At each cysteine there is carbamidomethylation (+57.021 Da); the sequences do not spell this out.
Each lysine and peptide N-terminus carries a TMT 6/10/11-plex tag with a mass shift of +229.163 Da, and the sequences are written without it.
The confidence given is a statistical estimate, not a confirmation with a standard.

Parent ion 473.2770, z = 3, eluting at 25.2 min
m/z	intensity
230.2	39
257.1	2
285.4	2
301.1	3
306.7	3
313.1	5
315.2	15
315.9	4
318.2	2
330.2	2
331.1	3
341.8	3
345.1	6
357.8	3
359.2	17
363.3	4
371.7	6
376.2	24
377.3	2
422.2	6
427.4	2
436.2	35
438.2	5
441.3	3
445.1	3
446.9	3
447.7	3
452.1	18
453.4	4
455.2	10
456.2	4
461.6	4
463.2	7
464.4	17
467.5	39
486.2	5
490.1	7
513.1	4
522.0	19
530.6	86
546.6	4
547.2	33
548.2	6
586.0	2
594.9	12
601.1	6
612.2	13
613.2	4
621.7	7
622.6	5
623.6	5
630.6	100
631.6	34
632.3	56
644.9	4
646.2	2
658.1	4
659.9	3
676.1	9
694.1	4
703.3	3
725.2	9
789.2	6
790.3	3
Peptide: ENRLEGNK
ID confidence: secure
Mods: only the fixed ones
Formula: C54[13C]8H106N16[15N]2O19
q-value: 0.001
Measured neutral mass: 1416.809 Da
Ion assignments:
230.2	39	none
257.1	2	none
285.4	2	none
301.1	3	none
306.7	3	none
313.1	5	none
315.2	15	b(3)++
315.9	4	none
318.2	2	none
330.2	2	none
331.1	3	none
341.8	3	none
345.1	6	none
357.8	3	none
359.2	17	b(1) or y(1)-NH3
363.3	4	none
371.7	6	none
376.2	24	y(1)
377.3	2	y(1) iso1
422.2	6	none
427.4	2	none
436.2	35	b(5)++
438.2	5	none
441.3	3	none
445.1	3	a(2)
446.9	3	none
447.7	3	none
452.1	18	none
453.4	4	none
455.2	10	b(2)-H2O
456.2	4	none
461.6	4	none
463.2	7	none
464.4	17	b(6)++ or y(6)-H2O++
467.5	39	precursor-H2O+++
486.2	5	none
490.1	7	y(2)
513.1	4	none
522.0	19	b(7)++
530.6	86	y(7)++
546.6	4	none
547.2	33	y(3)
548.2	6	y(3) iso1
586.0	2	none
594.9	12	none
601.1	6	none
612.2	13	b(3)-NH3
613.2	4	b(3)-NH3 iso1
621.7	7	none
622.6	5	none
623.6	5	none
630.6	100	none
631.6	34	none
632.3	56	none
644.9	4	none
646.2	2	none
658.1	4	none
659.9	3	none
676.1	9	y(4)
694.1	4	none
703.3	3	none
725.2	9	none
789.2	6	none
790.3	3	none

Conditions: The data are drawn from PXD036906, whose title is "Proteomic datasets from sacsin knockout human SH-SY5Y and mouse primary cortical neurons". Source species: Mus musculus. Proteolytic enzyme: trypsin. Spectra were acquired by CID fragmentation. Fragment tolerance: 0.5 m/z.